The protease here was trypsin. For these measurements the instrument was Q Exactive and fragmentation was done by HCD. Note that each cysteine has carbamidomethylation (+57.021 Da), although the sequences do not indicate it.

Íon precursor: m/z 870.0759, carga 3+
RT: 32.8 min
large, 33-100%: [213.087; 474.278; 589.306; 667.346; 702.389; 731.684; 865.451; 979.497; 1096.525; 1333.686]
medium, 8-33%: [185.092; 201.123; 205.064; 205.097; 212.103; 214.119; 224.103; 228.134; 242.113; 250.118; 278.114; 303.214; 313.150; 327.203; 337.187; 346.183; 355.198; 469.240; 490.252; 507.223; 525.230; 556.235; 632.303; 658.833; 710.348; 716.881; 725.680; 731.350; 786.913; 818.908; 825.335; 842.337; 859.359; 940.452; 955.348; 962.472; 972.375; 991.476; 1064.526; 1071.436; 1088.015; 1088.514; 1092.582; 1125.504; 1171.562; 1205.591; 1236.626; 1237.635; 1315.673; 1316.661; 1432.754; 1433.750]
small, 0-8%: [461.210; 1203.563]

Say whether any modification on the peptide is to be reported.
Yes. The peptide carries the following: oxidation on M11.

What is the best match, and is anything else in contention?
GFPDPNTNEGM(+15.99)VPGSINYIDGNRK (confidence 99%)

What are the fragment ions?
185.092: int PD-CO | 201.123: int SI | 205.064: int GM(+15.99) | 205.097: b2 | 212.103: int PN | 213.087: int PD | 224.103: int PGS-H2O | 228.134: int IN | 242.113: int PGS | 250.118: int NY-CO | 278.114: int NY | 303.214: y2 | 313.150: int PNT | 355.198: int PGSI | 469.240: int PGSIN | 474.278: y4 | 490.252: y8 2+ | 525.230: int PDPNT | 556.235: int PNTNE | 589.306: y5 | 632.303: int PGSINY | 658.833: y12-NH3 2+ | 667.346: y12 2+ | 702.389: y6 | 716.881: y13 2+ | 786.913: y15-CH4SO 2+ | 818.908: y15 2+ | 865.451: y7 | 940.452: y17 2+ | 962.472: y8-NH3 | 979.497: y8 | 1064.526: y20-CH4SO 2+ | 1088.015: y20-NH3 2+ | 1088.514: y20-NH3 2+ isotope | 1092.582: y9 | 1096.525: y20 2+ | 1236.626: y11 | 1237.635: y11 isotope | 1315.673: y12-H2O | 1316.661: y12-NH3 | 1333.686: y12 | 1432.754: y13 | 1433.750: y13 isotope

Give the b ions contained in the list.
b2.

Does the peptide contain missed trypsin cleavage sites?
Yes; the enzyme missed 1, after R23.

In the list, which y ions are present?
y2, y4, y5, y6, y7, y8, y9, y11, y12, y13, y15, y17 and y20.